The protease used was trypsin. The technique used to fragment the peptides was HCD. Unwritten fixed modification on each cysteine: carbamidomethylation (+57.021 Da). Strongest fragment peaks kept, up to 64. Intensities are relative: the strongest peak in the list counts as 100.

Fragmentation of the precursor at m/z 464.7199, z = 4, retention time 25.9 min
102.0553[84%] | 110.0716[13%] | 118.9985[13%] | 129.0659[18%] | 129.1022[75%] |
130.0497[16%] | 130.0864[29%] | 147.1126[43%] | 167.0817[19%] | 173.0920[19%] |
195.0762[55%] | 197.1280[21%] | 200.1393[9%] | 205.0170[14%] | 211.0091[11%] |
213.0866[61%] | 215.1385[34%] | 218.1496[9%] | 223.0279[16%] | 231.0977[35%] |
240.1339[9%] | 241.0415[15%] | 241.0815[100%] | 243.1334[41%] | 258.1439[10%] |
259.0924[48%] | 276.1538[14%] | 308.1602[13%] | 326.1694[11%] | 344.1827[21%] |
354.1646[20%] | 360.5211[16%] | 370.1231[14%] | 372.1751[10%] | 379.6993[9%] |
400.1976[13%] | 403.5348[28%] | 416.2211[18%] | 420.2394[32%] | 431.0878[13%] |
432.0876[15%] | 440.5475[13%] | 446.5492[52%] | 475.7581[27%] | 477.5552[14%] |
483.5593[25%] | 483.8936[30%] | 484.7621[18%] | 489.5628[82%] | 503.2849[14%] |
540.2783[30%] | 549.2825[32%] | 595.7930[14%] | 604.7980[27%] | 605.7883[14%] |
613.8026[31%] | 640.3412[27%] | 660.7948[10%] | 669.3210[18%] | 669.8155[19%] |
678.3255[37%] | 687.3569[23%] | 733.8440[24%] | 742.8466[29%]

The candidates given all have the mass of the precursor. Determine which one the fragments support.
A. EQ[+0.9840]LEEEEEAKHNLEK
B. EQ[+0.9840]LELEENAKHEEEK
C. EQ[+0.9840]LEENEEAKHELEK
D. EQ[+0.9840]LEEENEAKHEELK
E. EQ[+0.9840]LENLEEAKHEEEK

Candidate A, EQ[+0.9840]LEEEEEAKHNLEK.

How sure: 0.99
Peak labels:
102.0553,a1
110.0716,imm H
129.1022,y1-H2O
130.0864,y1-NH3
147.1126,y1
200.1393,internal AK
215.1385,internal Q[+0.9840]L-CO
231.0977,a2
241.0815,b2-H2O
243.1334,internal Q[+0.9840]L
258.1439,y2-H2O
259.0924,b2
276.1538,y2
344.1827,a3
354.1646,b3-H2O
372.1751,b3
400.1976,y13++++
420.2394,y7++
475.7581,y8-H2O++
484.7621,y8++
503.2849,y4
540.2783,y9-H2O++
549.2825,y9++
604.7980,y10-H2O++
613.8026,y10++
640.3412,y5
669.3210,y11-H2O++
669.8155,y11-NH3++
678.3255,y11++
733.8440,y12-H2O++
742.8466,y12++